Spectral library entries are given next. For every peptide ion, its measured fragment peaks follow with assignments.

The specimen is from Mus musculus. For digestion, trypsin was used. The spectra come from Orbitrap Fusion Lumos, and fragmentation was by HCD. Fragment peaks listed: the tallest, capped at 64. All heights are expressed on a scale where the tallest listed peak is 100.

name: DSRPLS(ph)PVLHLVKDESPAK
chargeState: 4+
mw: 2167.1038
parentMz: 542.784
mz: [169.133,178.234,218.149,223.155,251.149,271.159,296.680,297.099,315.203,345.193,354.195,359.167,364.236,368.193,375.208,375.876,387.707,399.900,402.234,403.729,412.903,417.726,437.241,474.264,478.276,489.534,489.782,490.028,493.779,501.283,503.288,503.787,513.955,514.036,518.289,518.540,523.299,529.304,531.280,562.309,569.303,579.986,599.341,618.851,638.325,642.013,646.305,647.297,648.347,648.875,652.711,668.384,717.419,750.411,756.396,774.397,806.454,834.446,873.463,878.460,947.530,986.553,987.534,1977.347]
rel_int: [8,10,6,10,29,6,8,12,20,6,60,19,9,30,18,5,5,5,16,22,7,10,8,5,15,23,27,8,13,12,5,5,6,12,88,100,6,7,12,48,6,8,17,46,28,8,24,7,5,11,11,18,6,6,6,23,9,34,24,7,27,21,7,6]
label: [null,null,"y2","int(LH-CO)","int(LH)",null,null,null,"y3",null,null,"b3","int(LHL)","b7-H3PO4²⁺","y10³⁺",null,"y7²⁺",null,"y4",null,"y11³⁺","b8-H3PO4²⁺","y8²⁺","b9-H3PO4²⁺","y13³⁺",null,null,null,"y9²⁺",null,null,null,null,null,"prec-H3PO4⁴⁺","prec-H3PO4⁴⁺ 13C",null,null,"y5","y10²⁺","b5",null,"b11-H3PO4²⁺","y11²⁺","b6-H3PO4",null,"y6",null,null,"b12-H3PO4²⁺",null,"y12²⁺",null,null,"y7-H2O","y7",null,"b8-H3PO4","y8",null,"b9-H3PO4","y9",null,null]
Match probability: 99%

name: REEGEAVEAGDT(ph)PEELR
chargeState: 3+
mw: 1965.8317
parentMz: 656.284
mz: [175.118,178.233,185.165,199.070,213.160,217.136,240.133,245.130,256.091,288.202,322.174,327.128,336.650,363.693,402.245,417.245,421.205,485.236,501.315,540.753,541.247,546.284,598.366,600.382,601.256,606.819,607.316,623.320,623.646,623.972,624.335,626.313,643.340,644.333,647.798,672.294,699.449,726.372,743.366,756.471,771.362,805.423,813.390,830.431,841.404,846.436,862.383,872.409,894.515,898.423,900.404,902.427,912.522,969.462,971.446,989.470,996.405,1000.460,1039.543,1067.443,1080.490,1098.504,1175.537,1178.474]
rel_int: [20,5,5,5,6,30,6,6,6,15,13,6,5,15,7,9,14,9,12,9,5,9,10,21,34,10,10,7,6,5,7,5,73,19,5,100,5,26,24,5,64,11,16,7,13,5,6,14,19,36,60,7,9,26,16,10,19,7,7,14,7,20,15,6]
label: ["y1",null,null,null,null,null,null,null,null,"y2","y5²⁺",null,"b6²⁺","y6-H3PO4²⁺",null,"y3","y7-H3PO4²⁺","y9-H3PO4²⁺",null,null,null,"y4",null,null,"b5",null,null,null,null,null,null,"y5-NH3","y5",null,null,"b6",null,"y6-H3PO4","a7",null,"b7",null,null,null,"y7-H3PO4",null,null,"a8",null,"y8-H3PO4","b8",null,null,"y9-H3PO4","b9",null,"y8",null,null,"y9",null,"y10-H3PO4",null,"y10-H2O"]
Match probability: 99%

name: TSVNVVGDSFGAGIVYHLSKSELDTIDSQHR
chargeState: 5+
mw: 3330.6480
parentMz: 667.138
mz: [161.092,167.081,169.096,173.128,175.119,178.233,183.148,185.091,186.124,189.087,201.123,207.113,214.118,215.139,226.118,242.150,260.087,264.136,266.151,270.146,299.171,313.187,337.187,341.223,389.146,402.195,483.260,484.242,486.504,501.264,527.268,600.325,617.868,618.846,639.352,642.297,649.337,661.035,733.378,734.039,755.382,757.385,776.068,776.400,799.868,813.438,825.082,854.102,856.427,859.445,883.448,892.451,911.438,964.972,965.481,971.448,1014.508,1015.013,1084.549,1099.572,1135.580,1163.613,1164.094,1757.689]
rel_int: [19,22,25,35,41,29,23,20,40,30,18,40,49,19,19,19,19,18,21,25,19,24,21,24,20,20,37,29,18,63,49,37,42,23,21,86,54,32,60,22,43,28,36,100,31,29,24,23,61,58,43,24,25,32,64,59,54,75,24,25,30,23,34,19]
label: ["a2",null,null,"int(LS-CO)","y1",null,null,null,"int(VN-CO)","b2","int(LS)",null,"int(VN)","int(TI)",null,"int(AGI)","int(GDS)","y4²⁺",null,"b3-H2O","int(GAGI)","int(VNV)",null,null,null,"b4","b5-H2O","b5-NH3",null,"b5","y4","b6",null,null,"b7-H2O","y5",null,null,"y19³⁺",null,"y6",null,"y21³⁺",null,null,null,"y22³⁺","y23³⁺","y7",null,"y15²⁺","y24³⁺","y25³⁺","y16²⁺","y16²⁺ 13C","y8","y17²⁺","y17²⁺ 13C","y9","y19²⁺",null,"y21²⁺",null,null]
Match probability: 99%